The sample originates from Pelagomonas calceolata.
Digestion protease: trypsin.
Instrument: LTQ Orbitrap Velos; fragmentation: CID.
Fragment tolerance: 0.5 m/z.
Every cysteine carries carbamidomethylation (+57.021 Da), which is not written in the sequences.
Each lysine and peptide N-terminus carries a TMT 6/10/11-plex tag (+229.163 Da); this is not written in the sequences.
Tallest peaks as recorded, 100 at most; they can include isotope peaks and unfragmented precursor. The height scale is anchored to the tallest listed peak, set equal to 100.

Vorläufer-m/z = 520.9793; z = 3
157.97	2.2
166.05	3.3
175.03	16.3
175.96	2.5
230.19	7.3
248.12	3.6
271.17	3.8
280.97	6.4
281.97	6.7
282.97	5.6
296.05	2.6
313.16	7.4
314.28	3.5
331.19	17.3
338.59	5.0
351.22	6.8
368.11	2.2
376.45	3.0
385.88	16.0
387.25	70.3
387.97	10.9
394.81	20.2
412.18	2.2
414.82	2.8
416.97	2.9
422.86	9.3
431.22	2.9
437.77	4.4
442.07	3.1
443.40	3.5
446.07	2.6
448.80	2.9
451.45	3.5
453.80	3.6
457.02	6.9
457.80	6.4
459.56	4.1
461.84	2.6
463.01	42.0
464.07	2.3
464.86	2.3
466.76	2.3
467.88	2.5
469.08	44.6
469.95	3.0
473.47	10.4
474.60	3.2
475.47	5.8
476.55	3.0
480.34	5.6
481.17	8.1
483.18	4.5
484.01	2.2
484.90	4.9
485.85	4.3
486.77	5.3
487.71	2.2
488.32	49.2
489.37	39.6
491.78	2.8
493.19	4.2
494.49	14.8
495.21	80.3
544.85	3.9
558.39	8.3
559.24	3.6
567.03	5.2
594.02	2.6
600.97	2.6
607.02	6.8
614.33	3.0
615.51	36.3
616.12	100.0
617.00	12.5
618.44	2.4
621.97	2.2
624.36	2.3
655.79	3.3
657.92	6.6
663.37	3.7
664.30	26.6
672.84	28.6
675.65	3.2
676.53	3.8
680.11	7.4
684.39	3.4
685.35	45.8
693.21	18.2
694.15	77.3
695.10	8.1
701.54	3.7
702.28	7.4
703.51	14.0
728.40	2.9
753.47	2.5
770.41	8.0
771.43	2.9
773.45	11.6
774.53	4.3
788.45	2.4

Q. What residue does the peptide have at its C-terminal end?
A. R, that is, arginine.

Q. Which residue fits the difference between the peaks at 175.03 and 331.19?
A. The two peaks differ by 156.16; this matches arginine (R), residue mass 156.10.

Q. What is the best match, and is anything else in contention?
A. AKDATAVDRR, very high

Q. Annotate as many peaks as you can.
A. 175.03 y1 | 331.19 y2 | 385.88 y7-H2O^2 | 387.25 b3^2 | 394.81 y7^2 | 422.86 b4^2 | 463.01 b9^3 | 473.47 b5^2 | 558.39 b7^2 | 616.12 b8^2 or y5 | 694.15 b9^2 | 773.45 b3 | 774.53 b3 iso1 | 788.45 y7